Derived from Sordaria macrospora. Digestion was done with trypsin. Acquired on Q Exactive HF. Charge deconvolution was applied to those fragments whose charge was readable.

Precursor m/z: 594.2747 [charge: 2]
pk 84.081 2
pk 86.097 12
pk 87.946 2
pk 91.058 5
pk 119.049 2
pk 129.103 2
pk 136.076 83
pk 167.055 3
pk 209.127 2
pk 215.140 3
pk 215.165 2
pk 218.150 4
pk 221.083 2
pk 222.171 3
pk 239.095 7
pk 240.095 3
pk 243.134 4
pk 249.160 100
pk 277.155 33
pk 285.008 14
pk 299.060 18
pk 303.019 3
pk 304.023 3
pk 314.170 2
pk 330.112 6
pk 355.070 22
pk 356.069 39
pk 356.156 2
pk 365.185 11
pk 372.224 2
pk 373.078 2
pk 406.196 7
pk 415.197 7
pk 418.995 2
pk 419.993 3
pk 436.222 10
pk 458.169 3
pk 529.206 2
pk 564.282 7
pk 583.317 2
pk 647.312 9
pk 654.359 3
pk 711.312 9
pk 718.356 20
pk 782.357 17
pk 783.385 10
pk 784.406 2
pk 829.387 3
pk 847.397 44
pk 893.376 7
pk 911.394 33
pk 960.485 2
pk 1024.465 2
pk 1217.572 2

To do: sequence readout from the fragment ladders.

The neutral mass is 1186.535 Da for the 2+ precursor at m/z 594.2747.

y series, read from the C-terminus, starting from water plus a proton (19.018):
y2 218.150: +199.132 = a gap, perhaps A + K
y3 365.185: +147.035 = M(+15.99)
y4 436.222: +71.037 = A
y5 564.282: +128.060 = Q
y6 711.312: +147.030 = M(+15.99)
y7 782.357: +71.045 = A
y8 911.394: +129.037 = E
Beyond the last y ion, up to the whole peptide (MH+): 276.15 = a gap, perhaps L/I + Y

b series, read from the N-terminus, starting from a proton (1.007):
b2 277.155: +276.148 = a gap, perhaps L/I + Y
b3 406.196: +129.041 = E

These steps get as far as [276.148 Da]EAM(ox)QAM(ox)[199.132 Da], leaving the gaps open.

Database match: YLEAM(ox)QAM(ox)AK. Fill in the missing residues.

276.148 = YL (calculated 276.147)
199.132 = AK (calculated 199.132)
The whole peptide comes to 1186.536 Da, against 1186.535 measured.

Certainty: confident
Interpreted peaks: y2 (218.150), y3 (365.185), y4 (436.222), y5 (564.282), y6 (711.312), y6^2+ (356.156), y7 (782.357), y8 (911.394), b2 (277.155), b3 (406.196), y1-H2O (129.103), y4-CH4SO (372.224), y7-CH4SO (718.356), y8-CH4SO (847.397), y8-H2O (893.376), y9-CH4SO (960.485), a2 (249.160), internal LE-CO (215.140), internal LE (243.134), internal LEA (314.170), imm K-NH3 (84.081), imm L/I (86.097), imm Y (136.076)